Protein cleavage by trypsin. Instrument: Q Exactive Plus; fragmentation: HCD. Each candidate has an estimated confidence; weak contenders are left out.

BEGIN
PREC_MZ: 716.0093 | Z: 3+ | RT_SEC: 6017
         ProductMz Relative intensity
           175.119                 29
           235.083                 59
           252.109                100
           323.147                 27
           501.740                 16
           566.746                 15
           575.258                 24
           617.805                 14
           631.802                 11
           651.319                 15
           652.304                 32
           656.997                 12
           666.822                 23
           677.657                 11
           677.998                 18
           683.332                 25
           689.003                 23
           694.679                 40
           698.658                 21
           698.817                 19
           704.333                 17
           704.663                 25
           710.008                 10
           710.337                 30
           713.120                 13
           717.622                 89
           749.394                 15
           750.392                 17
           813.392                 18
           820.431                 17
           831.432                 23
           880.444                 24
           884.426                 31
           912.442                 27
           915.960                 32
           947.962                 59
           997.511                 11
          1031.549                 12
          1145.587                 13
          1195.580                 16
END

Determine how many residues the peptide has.
It has 19 residues.

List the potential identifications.
NHATNIVHDM(ox)IAAM(ox)GSYIR (confident, 99%)

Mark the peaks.
252.109 b(2); 235.083 b(2)-NH3; 947.962 y(17)++; 694.679 prec-CH4SO+++; 915.960 y(17)-CH4SO++; 884.426 y(8); 710.337 prec-NH3+++; 175.119 y(1); 912.442 y(16)++; 323.147 b(3); 880.444 y(16)-CH4SO++; 575.258 b(10)++; 666.822 y(12)-CH4SO++; 698.817 y(12)++; 813.392 y(7); 677.998 y(18)+++; 750.392 b(7); 820.431 y(8)-CH4SO; 501.740 b(9)++; 1195.580 y(11)-CH4SO; 566.746 b(10)-NH3++; 749.394 y(7)-CH4SO; 651.319 b(6); 997.511 y(9); 631.802 b(11)++; 710.008 prec-H2O+++